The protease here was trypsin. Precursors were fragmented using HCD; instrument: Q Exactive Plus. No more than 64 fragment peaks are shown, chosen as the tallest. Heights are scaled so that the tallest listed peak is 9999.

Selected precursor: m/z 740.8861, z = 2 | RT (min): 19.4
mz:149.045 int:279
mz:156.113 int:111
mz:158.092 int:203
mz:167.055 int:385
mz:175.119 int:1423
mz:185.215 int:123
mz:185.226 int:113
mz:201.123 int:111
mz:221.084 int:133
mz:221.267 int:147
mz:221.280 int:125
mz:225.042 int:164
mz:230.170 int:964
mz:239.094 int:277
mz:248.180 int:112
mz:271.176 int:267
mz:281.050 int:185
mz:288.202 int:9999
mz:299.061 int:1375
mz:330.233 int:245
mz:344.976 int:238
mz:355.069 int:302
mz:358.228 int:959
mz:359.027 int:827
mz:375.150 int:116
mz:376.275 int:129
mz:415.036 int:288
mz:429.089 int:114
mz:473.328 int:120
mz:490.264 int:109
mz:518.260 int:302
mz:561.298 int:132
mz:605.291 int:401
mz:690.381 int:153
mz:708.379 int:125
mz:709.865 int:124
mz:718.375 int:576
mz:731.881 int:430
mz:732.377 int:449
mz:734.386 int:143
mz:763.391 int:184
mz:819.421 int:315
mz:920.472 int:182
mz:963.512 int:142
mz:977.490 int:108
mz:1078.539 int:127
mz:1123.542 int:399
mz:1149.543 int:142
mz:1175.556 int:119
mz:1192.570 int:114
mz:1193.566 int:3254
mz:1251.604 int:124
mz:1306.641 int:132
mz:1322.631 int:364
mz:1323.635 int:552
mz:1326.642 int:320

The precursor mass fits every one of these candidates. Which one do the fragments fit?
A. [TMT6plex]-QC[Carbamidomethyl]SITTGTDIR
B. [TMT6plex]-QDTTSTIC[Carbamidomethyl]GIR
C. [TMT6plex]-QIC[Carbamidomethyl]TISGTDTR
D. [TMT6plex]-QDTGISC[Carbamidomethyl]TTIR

A fits best. A count of matched b and y ions gives 16 for A, 6 for B, 5 for C and 6 for D.

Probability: 99%
Ion assignments: 158.092: y1-NH3, 175.119: y1, 201.123: internal-SI, 230.170: tag ion, 271.176: y2-NH3, 288.202: y2, 330.233: a1, 358.228: b1, 375.150: internal-TGTD, 490.264: a2, 518.260: b2, 561.298: y5, 605.291: b3, 690.381: a4, 718.375: b4, 731.881: precursor-H2O++, 732.377: precursor-NH3++, 763.391: y7, 819.421: b5, 920.472: b6, 963.512: y9, 977.490: b7, 1078.539: b8, 1123.542: y10, 1175.556: b9-H2O, 1193.566: b9, 1306.641: b10